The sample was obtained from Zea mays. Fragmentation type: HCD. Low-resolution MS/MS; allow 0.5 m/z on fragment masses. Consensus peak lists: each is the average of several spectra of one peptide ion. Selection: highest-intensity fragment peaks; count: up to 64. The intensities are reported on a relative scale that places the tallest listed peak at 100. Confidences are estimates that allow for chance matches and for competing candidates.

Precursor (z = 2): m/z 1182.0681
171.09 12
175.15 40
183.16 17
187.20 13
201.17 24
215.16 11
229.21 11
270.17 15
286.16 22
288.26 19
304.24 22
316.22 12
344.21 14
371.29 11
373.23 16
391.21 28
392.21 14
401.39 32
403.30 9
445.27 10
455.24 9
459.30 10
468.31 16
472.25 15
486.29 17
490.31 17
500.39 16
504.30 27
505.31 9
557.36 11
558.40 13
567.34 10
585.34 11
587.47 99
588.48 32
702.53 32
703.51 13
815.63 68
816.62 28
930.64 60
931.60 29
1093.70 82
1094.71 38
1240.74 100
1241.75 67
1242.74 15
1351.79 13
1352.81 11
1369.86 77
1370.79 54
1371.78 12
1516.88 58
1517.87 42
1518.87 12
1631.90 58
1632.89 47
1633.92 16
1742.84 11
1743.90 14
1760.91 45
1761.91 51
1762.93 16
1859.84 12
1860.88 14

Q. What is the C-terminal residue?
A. Residue: arginine (R).

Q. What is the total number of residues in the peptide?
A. The peptide has 20 residues.

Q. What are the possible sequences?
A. LSSTDVEDFEFYDLDSVLLR
Confidence in the match: firm
Alternative assignments: nothing close

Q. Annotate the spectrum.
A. 1240.74 is y10, 587.47 is y5, 1093.70 is y9, 1369.86 is y11, 815.63 is y7, 1241.75 is y10 iso1, 930.64 is y8, 1631.90 is y13, 1516.88 is y12, 1370.79 is y11 iso1, 1761.91 is y14 iso1, 1632.89 is y13 iso1, 1760.91 is y14, 1517.87 is y12 iso1, 175.15 is y1, 1094.71 is y9 iso1, 401.39 is y3, 702.53 is y6, 588.48 is y5 iso1, 931.60 is y8 iso1, 504.30 is b5, 201.17 is b2, 288.26 is b3 or y2, 183.16 is b2-H2O, 486.29 is b5-H2O, 500.39 is y4, 270.17 is b3-H2O, 1743.90 is y14-NH3, 1351.79 is y11-H2O, 703.51 is y6 iso1, 1742.84 is y14-H2O, 585.34 is b6-H2O, 371.29 is b4-H2O, 505.31 is b5 iso1

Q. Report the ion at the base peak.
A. The peak at m/z 1240.74 is the ion y10, which here means the last 10 residues (FYDLDSVLLR), charge 1+.

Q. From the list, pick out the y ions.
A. y1, y3, y4, y5, y6, y7, y8, y9, y10, y11, y12, y13 and y14.

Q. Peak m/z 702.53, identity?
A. mz=702.53; ion=y6; description=the last 6 residues (DSVLLR), charge 1+